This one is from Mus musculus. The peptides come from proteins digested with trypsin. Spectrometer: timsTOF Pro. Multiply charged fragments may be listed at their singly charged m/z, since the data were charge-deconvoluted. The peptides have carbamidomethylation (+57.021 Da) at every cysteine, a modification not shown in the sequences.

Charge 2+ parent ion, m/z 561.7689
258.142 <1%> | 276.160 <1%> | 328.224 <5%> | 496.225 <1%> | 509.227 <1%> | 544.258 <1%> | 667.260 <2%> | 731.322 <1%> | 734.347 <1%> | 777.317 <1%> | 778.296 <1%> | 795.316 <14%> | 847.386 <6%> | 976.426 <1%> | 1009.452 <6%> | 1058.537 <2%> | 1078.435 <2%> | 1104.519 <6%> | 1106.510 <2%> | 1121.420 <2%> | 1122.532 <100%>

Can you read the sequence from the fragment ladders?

The precursor is at m/z 561.7689, its charge is 2+, and its neutral mass is 1121.523 Da.

y series, read from the C-terminus, beginning at water plus a proton (19.018):
y2 276.160: +257.142 = a gap that may be E + K, or R + T (this step gives no order)
y(n) 667.260: +391.100 = a gap, left open
y(n) 795.316: +128.056 = Q
y(n) 1009.452: +214.136 = a gap that may be L/I + T (this step gives no order)
How far from the last y ion to MH+? 113.08 = L/I

Here is the b series, read from the N-terminus and starting from a proton (1.007):
b(n) 328.224: +327.217 = a gap, left open
b(n) 847.386: +519.162 = a gap, left open
b(n) 976.426: +129.040 = E
How far from the last b ion to MH+ minus water? 128.09 = K

These singly charged ions give only part of the sequence: L[214.136 Da]Q[391.100 Da]EK. Read L as L or I.

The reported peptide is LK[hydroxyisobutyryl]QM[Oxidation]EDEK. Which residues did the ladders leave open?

K[hydroxyisobutyryl] weighs 214.132, for the gap of 214.136.
M[Oxidation]ED weighs 391.105, for the gap of 391.100.
The peptide's calculated mass is 1121.527 Da.

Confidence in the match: 0.90
Interpreted peaks: 258.14 [y2-H2O], 276.16 [y2], 328.22 [b2], 496.23 [y7-H2O++], 667.26 [y5], 731.32 [y6-CH4SO], 777.32 [y6-H2O], 778.30 [y6-NH3], 795.32 [y6], 847.39 [b6], 976.43 [b7], 1009.45 [y7], 1122.53 [p]